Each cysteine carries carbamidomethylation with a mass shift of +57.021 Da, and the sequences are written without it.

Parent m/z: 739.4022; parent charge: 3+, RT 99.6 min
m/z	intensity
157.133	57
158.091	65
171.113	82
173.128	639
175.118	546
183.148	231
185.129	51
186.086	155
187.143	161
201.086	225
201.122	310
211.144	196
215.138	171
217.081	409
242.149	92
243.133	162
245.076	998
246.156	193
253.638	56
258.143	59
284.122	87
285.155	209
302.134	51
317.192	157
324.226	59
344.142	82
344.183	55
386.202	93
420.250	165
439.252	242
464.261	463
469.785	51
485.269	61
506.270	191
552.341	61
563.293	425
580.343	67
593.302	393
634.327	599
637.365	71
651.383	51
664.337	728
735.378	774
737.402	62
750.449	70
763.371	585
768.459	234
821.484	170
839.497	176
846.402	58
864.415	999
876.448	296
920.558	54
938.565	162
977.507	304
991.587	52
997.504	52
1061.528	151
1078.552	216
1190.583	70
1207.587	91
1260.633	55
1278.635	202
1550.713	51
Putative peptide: TVGQVLGIAVAETLEAAEFAAR
Probability: 99%
Runners-up: none close
Mods: none; Calculated mass: 2215.1848 Da; Share of listed intensity explained: 66%; Bonds covered: 18 of 21; Species: Phaeodactylum tricornutum; Order not shown by the fragments: T1-V2, L6-I8
Identified fragments:
* 175.118 = y1
* 246.156 = y2
* 317.192 = y3
* 464.261 = y4
* 593.302 = y5
* 664.337 = y6
* 735.378 = y7
* 864.415 = y8
* 977.507 = y9
* 1078.552 = y10
* 1207.587 = y11
* 1278.635 = y12
* 201.122 = b2
* 258.143 = b3
* 386.202 = b4
* 485.269 = b5
* 768.459 = b8
* 839.497 = b9
* 938.565 = b10
* 158.091 = y1-NH3
* 846.402 = y8-H2O
* 1061.528 = y10-NH3
* 1190.583 = y11-NH3
* 1260.633 = y12-H2O
* 580.343 = b6-H2O
* 637.365 = b7-H2O
* 750.449 = b8-H2O
* 821.484 = b9-H2O
* 920.558 = b10-H2O
* 991.587 = b11-H2O
* 173.128 = a2
* 157.133 = internal-IA-CO
* 171.113 = internal-LG
* 185.129 = internal-IA
* 186.086 = internal-GQ
* 187.143 = internal-TL-CO
* 201.086 = internal-AE
* 215.138 = internal-TL
* 242.149 = internal-GIA
* 243.133 = internal-LE
* 284.122 = internal-AET-H2O
* 285.155 = internal-VGQ
* 302.134 = internal-AET
* 344.183 = internal-ETL
Looks chimeric with: DEVPILDLMENAIEAGPAYR/3 at m/z 739.37, with b2 245.076, b3 344.142, y4 506.270, y5 563.293, y6 634.327, y7 763.371

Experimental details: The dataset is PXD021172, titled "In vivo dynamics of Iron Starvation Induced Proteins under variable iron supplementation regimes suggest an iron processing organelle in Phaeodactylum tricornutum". organism=Phaeodactylum tricornutum. The sample: material: cells. The digestion used trypsin. Acquisition was done on Q Exactive Plus.